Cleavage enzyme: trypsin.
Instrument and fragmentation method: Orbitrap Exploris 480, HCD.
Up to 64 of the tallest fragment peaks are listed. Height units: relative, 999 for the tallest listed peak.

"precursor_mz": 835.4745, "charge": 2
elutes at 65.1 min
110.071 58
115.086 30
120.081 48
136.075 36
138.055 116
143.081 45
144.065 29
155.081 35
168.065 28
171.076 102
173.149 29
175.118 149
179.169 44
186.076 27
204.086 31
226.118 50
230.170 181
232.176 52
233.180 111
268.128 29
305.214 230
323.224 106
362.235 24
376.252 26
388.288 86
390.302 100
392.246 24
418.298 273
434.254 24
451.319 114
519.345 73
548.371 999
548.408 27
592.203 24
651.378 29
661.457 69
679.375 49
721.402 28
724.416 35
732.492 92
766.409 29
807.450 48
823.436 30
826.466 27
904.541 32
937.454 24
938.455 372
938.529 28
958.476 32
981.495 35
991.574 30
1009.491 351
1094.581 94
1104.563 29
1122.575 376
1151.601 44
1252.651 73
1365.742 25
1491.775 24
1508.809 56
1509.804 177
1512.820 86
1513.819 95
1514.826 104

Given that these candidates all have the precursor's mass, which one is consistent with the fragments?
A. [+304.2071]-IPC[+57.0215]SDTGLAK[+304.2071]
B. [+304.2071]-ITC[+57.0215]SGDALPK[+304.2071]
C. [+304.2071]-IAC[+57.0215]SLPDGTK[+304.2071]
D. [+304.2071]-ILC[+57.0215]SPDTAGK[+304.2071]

Answer: B, [+304.2071]-ITC[+57.0215]SGDALPK[+304.2071].

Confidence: 0.99
What each peak is:
- 451.319: y1
- 548.371: y2
- 661.457: y3
- 732.492: y4
- 904.541: y6
- 991.574: y7
- 1151.601: y8
- 1252.651: y9
- 418.298: b1
- 519.345: b2
- 679.375: b3
- 766.409: b4
- 823.436: b5
- 938.455: b6
- 1009.491: b7
- 1122.575: b8
- 1104.563: b8-18
- 390.302: a1
- 651.378: a3
- 981.495: a7
- 1094.581: a8
- 826.466: precursor-18(2+)
- 305.214: cleaved tag